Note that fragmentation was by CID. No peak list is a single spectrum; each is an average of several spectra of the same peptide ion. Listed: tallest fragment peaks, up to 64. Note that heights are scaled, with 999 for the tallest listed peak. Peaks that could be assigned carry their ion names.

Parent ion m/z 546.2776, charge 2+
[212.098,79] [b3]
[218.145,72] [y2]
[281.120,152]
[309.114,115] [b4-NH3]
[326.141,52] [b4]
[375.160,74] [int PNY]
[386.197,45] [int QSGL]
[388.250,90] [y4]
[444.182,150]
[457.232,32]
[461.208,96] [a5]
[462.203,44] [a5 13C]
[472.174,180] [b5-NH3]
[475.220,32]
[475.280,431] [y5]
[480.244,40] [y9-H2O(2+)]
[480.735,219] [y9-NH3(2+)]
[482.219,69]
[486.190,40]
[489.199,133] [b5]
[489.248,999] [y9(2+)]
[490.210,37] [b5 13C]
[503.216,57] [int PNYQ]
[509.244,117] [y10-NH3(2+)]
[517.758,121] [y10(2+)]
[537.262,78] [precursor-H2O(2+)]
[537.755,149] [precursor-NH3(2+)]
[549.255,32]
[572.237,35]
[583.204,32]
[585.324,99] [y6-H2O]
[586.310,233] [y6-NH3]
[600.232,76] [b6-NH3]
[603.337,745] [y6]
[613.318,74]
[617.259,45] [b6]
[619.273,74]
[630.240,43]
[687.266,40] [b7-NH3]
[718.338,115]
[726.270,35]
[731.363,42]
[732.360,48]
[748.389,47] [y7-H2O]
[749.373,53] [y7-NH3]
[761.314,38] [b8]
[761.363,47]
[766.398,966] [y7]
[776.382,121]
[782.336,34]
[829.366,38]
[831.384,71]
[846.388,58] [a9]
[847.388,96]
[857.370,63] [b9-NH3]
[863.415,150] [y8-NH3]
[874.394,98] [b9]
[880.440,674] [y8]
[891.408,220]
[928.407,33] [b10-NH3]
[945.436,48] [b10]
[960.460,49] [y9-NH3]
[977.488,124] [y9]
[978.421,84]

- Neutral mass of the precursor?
  1090.541 Da = 2 × (m/z − 1.00728).

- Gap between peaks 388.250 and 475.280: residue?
  Gap: 87.030 | Match: serine (S) | Residue mass: 87.032

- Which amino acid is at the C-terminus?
  Lysine (K).

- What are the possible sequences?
  GGPNYQSGLAK
Match confidence: 99%

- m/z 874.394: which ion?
  Ion b9 is the peak at m/z 874.394: the first 9 residues (GGPNYQSGL), charge 1+.